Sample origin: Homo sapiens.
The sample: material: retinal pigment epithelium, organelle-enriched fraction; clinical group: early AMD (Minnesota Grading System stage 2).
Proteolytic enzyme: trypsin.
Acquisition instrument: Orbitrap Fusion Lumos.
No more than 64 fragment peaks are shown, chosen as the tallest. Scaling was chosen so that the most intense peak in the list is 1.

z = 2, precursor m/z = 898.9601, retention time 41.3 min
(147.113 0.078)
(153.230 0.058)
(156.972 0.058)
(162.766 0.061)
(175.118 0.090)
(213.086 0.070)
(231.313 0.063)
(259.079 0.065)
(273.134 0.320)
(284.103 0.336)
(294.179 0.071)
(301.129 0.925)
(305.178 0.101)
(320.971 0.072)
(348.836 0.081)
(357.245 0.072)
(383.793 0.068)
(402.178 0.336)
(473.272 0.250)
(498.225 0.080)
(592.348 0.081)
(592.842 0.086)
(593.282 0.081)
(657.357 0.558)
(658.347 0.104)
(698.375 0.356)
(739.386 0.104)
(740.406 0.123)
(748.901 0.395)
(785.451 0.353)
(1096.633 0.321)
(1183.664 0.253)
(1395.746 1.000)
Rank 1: NWTPDSPTIKPSPAASK
Conf.: confident, 99%
Molecular formula: C80H125N21O26
Calculated monoisotopic mass: 1795.9105 Da
Precursor mass error: -2.7 ppm
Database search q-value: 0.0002
Protein match: Thioredoxin-dependent peroxide reductase, mitochondrial (PRDX3, P30048)
Position in protein: 232-248
Organism: Homo sapiens
Ions assigned:
(147.113 0.078) [y1]
(153.230 0.058) [unassigned]
(156.972 0.058) [unassigned]
(162.766 0.061) [unassigned]
(175.118 0.090) [unassigned]
(213.086 0.070) [internal-PD]
(231.313 0.063) [unassigned]
(259.079 0.065) [unassigned]
(273.134 0.320) [a2]
(284.103 0.336) [b2-17]
(294.179 0.071) [unassigned]
(301.129 0.925) [b2]
(305.178 0.101) [y3]
(320.971 0.072) [unassigned]
(348.836 0.081) [unassigned]
(357.245 0.072) [unassigned]
(383.793 0.068) [unassigned]
(402.178 0.336) [b3]
(473.272 0.250) [y5]
(498.225 0.080) [unassigned]
(592.348 0.081) [unassigned]
(592.842 0.086) [unassigned]
(593.282 0.081) [unassigned]
(657.357 0.558) [y7]
(658.347 0.104) [unassigned]
(698.375 0.356) [y14^2]
(739.386 0.104) [unassigned]
(740.406 0.123) [unassigned]
(748.901 0.395) [y15^2]
(785.451 0.353) [y8]
(1096.633 0.321) [y11]
(1183.664 0.253) [y12]
(1395.746 1.000) [y14]